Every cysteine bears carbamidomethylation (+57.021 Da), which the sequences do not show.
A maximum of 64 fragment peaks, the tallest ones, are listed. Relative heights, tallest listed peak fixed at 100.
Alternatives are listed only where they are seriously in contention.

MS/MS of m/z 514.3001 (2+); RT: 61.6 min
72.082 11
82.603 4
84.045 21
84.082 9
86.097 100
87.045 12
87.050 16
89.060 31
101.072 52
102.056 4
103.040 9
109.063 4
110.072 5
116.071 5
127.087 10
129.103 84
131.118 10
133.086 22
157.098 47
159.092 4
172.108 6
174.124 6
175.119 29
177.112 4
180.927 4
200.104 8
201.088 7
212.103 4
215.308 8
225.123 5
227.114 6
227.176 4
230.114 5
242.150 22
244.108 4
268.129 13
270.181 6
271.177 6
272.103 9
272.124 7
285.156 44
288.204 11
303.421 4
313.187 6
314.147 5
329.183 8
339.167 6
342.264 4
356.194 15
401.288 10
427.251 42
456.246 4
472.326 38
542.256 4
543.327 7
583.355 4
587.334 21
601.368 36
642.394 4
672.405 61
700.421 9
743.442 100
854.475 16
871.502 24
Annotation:
84.045 → immonium E-H2O
86.097 → immonium L/I
101.072 → immonium Q
102.056 → immonium E
129.103 → a1
157.098 → b1
172.108 → int. QA-CO
175.119 → y1
200.104 → int. QA
201.088 → int. AE
227.176 → int. LL
268.129 → b2-NH3
271.177 → y2-NH3
272.124 → int. AAE
285.156 → b2
288.204 → y2
339.167 → b3-NH3
356.194 → b3
401.288 → y3
427.251 → y8-H2O^2+
472.326 → y4
583.355 → y5-H2O
601.368 → y5
672.405 → y6
743.442 → y7
854.475 → y8-NH3
871.502 → y8
Candidates, best first: {"[Carbamyl]-IQAAEALLR": "probable, 85%", "none of these": "outside chance, 15%"}
PTMs: carbamylation on the N-terminus
Calculated monoisotopic mass: 1026.5822 Da
Precursor mass error: +3.4 ppm
Protein: Glycoside hydrolase, family 15 (NITINOP_2748, A0A0S4KWX0)
Residues: 437-445
Species: Candidatus Nitrospira

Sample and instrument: Species of origin: Candidatus Nitrospira inopinata. Digested with trypsin. Instrument: Q Exactive HF; fragmentation: HCD.